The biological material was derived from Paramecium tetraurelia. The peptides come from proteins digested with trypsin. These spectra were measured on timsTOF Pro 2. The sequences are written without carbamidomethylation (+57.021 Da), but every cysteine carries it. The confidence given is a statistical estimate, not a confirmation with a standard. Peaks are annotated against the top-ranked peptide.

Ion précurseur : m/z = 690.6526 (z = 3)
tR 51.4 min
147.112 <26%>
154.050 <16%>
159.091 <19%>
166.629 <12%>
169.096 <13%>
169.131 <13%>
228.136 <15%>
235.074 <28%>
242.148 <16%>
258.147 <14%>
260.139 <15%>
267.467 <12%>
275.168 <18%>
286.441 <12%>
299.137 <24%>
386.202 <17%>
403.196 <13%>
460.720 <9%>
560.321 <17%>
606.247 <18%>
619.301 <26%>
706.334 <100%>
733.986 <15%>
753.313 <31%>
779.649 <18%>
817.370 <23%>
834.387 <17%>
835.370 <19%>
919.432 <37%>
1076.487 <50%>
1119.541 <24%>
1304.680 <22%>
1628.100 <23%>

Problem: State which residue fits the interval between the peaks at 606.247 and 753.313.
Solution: The gap is 147.066, which matches phenylalanine (F), residue mass 147.068.

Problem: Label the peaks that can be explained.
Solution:
ion	m/z
y1 +K	147.112
y2 +Q	275.168
y5 +SQE	619.301
y6 +S	706.334
y7 +Q	834.387
y9 +NQ	1076.487
b2 +SM(+15.99)	235.074
b5 +LEE	606.247
b6 +F	753.313
y2-NH3	258.147
y3-H2O	386.202
y7-NH3	817.370
int(LQ)	242.148

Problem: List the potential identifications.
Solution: SM(+15.99)LEEFLQNQQSSQEQK - 0.99

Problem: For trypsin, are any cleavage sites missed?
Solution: No.

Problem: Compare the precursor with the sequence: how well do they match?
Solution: m/z (calc) = 690.6530; error = -0.6 ppm.

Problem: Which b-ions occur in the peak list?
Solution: b2, b5 and b6.

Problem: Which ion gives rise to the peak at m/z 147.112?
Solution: Peak m/z 147.112 -> y1: the last residue (K), charge 1+.